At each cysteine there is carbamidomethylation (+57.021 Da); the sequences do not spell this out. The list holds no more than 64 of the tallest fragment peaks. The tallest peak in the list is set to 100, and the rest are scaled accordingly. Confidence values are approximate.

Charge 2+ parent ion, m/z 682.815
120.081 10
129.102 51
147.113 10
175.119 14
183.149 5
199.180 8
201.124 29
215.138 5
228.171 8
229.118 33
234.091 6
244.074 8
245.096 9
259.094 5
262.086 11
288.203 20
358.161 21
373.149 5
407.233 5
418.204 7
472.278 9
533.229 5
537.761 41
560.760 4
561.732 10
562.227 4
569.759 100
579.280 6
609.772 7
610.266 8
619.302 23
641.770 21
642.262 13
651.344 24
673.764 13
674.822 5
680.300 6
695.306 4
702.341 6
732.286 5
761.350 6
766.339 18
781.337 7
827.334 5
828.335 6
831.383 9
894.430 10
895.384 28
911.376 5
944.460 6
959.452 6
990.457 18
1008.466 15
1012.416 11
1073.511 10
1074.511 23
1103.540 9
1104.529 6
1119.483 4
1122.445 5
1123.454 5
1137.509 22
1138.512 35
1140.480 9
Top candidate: CTITQCEPDIK
Assignment confidence: very likely, 90%
Monoisotopic mass: 1363.6112 Da
Matched intensity: 15%
Bond coverage: 5 of 10
Protein match: ATP-dependent RNA helicase (DDX1, A0A2U9CTH4)
Protein's organism: Scophthalmus maximus
Residues whose order the peaks leave open: C1-T2, T4-Q5, C6-E7, P8-I10
Ion assignments: 147.113 y1, 472.278 y4, 761.350 y6, 990.457 y8, 1103.540 y9, 262.086 b2, 129.102 y1-H2O, 244.074 b2-H2O, 234.091 a2
Further peaks fit a co-eluting peptide: KVPM(+15.99)LSDGDLM(+15.99)K/2 at m/z 683.34, with 228.171 b2, 407.233 y3, 579.280 y5, 781.337 y7, 894.430 y8, 959.452 b9, 1138.512 y10

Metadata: Species sampled: Scophthalmus maximus. The sample: material: liver lipid droplets; time: 48 hours post-injection; treatment: PBS injection (control). The protein sample was treated with trypsin for digestion. Spectra were recorded on Q Exactive HF using HCD fragmentation.